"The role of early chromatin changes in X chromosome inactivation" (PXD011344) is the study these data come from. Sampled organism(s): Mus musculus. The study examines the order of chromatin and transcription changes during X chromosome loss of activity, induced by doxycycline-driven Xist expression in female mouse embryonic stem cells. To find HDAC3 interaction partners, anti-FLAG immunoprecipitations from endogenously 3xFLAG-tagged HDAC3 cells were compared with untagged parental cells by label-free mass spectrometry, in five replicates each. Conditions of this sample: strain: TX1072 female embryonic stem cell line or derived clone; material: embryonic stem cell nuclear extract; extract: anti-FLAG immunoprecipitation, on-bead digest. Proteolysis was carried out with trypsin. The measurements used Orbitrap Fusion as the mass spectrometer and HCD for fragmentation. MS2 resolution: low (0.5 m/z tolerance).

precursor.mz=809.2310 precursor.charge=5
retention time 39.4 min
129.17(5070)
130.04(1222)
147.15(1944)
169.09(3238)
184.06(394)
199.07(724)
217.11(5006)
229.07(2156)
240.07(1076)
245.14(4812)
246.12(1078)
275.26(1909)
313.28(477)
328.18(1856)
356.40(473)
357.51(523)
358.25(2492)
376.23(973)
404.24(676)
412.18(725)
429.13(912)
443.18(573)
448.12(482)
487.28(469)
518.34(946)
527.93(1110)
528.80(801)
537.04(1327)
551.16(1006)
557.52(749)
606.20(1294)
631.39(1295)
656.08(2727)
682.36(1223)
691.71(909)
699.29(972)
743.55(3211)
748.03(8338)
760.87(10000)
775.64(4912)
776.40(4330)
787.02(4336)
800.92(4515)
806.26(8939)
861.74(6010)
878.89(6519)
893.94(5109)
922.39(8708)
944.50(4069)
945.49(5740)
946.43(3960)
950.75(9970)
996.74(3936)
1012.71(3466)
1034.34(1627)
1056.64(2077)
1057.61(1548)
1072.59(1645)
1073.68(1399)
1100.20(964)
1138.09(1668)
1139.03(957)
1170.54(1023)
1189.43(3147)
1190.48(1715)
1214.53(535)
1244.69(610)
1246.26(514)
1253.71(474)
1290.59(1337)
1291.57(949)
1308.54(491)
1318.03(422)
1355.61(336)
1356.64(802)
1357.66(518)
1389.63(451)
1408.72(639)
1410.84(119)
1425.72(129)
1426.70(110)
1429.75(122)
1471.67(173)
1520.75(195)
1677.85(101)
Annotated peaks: {"y1-H2O": 129.17, "y1": 147.15, "a2": 217.11, "b2": 245.14, "y2": 275.26, "b3": 358.25, "y3": 404.24, "y4": 518.34, "y9++": 537.04, "b11++": 606.20, "y5": 631.39, "y11++": 656.08, "y23+++": 878.89, "y8": 944.50, "b26+++": 945.49, "y28+++": 1034.34, "b9": 1056.64, "b9 isotope": 1057.61, "y9": 1072.59, "y9 isotope": 1073.68, "y20++ or b31+++": 1138.09, "a12": 1253.71}
Rank 1: LMLLEKDVNPGAKEETPGQRPVVTETHQLAELNEKK
Confidence: secure
Lower-ranked matches: none
Molecular formula: C175H293N49O58S; Calculated monoisotopic mass: 4041.1205 Da; Mass error: -0.5 ppm; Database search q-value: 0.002; Source protein: Serine/arginine repetitive matrix protein 2 (Srrm2, Q8BTI8); Protein's organism: Mus musculus; Precursor neutral mass: 4041.119 Da